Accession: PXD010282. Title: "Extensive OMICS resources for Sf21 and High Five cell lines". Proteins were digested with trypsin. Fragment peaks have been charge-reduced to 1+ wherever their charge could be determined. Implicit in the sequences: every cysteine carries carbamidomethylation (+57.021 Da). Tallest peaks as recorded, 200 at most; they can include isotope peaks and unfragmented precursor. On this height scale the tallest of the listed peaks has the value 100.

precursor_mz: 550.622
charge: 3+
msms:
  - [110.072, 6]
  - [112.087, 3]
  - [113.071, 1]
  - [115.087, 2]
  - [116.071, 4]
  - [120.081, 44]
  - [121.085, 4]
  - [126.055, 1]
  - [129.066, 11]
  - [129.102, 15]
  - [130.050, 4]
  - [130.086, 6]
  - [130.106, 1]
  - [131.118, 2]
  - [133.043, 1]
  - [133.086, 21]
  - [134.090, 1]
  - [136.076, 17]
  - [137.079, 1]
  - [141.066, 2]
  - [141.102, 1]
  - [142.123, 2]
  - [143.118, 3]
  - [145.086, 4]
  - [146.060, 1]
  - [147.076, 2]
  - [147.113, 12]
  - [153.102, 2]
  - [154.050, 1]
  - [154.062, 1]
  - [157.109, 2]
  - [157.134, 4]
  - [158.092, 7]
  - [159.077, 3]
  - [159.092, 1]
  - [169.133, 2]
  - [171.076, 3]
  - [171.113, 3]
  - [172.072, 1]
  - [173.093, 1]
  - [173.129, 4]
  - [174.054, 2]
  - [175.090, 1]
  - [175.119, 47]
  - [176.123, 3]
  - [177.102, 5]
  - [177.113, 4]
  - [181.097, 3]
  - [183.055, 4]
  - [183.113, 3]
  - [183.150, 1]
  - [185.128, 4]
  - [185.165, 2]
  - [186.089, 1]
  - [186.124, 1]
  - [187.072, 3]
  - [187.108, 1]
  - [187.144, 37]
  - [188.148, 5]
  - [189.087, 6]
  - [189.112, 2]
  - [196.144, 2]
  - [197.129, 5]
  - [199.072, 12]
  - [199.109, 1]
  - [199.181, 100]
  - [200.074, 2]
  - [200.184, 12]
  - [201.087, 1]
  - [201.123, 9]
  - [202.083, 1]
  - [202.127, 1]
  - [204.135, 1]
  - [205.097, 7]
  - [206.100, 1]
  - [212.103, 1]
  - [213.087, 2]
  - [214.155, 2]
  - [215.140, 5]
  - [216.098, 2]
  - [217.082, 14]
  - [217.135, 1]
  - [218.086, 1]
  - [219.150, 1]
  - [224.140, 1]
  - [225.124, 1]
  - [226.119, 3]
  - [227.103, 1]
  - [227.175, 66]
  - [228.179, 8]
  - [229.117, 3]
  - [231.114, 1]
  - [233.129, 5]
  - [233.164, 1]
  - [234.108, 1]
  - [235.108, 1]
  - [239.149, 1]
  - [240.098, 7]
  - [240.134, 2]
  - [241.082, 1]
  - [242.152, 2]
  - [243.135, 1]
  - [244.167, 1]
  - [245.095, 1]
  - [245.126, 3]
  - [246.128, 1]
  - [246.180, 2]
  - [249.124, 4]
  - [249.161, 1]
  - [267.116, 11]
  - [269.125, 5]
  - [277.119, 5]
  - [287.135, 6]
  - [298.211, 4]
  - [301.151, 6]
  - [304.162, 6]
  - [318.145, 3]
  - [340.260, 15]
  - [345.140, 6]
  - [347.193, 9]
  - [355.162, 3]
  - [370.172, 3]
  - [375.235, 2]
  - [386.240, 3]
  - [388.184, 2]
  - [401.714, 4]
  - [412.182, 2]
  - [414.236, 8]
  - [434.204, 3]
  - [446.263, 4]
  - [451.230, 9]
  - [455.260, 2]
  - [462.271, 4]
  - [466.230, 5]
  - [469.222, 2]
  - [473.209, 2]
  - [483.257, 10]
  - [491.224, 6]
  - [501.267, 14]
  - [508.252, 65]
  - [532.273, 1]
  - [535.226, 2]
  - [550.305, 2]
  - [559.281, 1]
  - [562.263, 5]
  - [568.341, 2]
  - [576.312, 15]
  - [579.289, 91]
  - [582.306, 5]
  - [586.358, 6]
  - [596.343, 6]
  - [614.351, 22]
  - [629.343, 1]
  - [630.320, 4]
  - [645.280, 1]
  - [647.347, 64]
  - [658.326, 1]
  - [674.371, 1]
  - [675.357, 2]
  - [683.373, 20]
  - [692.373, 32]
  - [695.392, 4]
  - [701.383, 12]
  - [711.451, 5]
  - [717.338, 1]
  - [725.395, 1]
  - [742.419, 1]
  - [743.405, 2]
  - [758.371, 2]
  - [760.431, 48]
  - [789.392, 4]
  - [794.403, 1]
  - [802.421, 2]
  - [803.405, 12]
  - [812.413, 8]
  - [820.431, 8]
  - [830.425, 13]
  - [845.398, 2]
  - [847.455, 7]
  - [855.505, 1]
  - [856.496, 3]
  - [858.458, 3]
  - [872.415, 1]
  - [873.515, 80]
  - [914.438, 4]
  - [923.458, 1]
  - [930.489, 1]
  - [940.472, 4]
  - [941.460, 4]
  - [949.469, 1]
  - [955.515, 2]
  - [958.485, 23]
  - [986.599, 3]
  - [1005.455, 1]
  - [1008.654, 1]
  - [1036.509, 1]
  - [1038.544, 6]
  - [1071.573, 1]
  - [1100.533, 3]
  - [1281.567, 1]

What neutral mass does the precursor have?
Evaluating 3 × (m/z − 1.00728) gives 1648.844 Da.

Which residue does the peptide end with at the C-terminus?
R, arginine.

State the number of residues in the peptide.
Its length is 15 residues.

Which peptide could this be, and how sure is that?
KGDISISEQLAGFER
Match probability: 0.99

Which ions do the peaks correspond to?
175.119  y(1)
304.162  y(2)
451.230  y(3)
226.119  y(3)++
508.252  y(4)
579.289  y(5)
692.373  y(6)
820.431  y(7)
949.469  y(8)
1036.509  y(9)
675.357  y(12)++
186.124  b(2)
301.151  b(3)
414.236  b(4)
501.267  b(5)
614.351  b(6)
701.383  b(7)
830.425  b(8)
958.485  b(9)
1071.573  b(10)
157.109  y(1)-H2O
158.092  y(1)-NH3
287.135  y(2)-NH3
434.204  y(3)-NH3
491.224  y(4)-NH3
562.263  y(5)-NH3
802.421  y(7)-H2O
803.405  y(7)-NH3
401.714  y(7)-H2O++
199.109  b(4)-NH3++
483.257  b(5)-H2O
596.343  b(6)-H2O
683.373  b(7)-H2O
812.413  b(8)-H2O
940.472  b(9)-H2O
941.460  b(9)-NH3
386.240  a(4)
586.358  a(6)
930.489  a(9)
242.152  int LAG
345.140  int SEQ
112.087  R-NH3 immonium
120.081  F immonium
121.085  F immonium M+1
176.123  y(1) M+1

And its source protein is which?
mRNA export factor GLE1 (SFRICE_018437, A0A2H1X1M8, Spodoptera frugiperda), residues 24 to 38 (other genes whose proteins hold it: 1).

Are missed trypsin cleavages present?
1; cleavage was missed after K1.

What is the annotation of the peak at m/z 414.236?
Peak at m/z 414.236, assigned b(4): the first 4 residues (KGDI), charge 1+.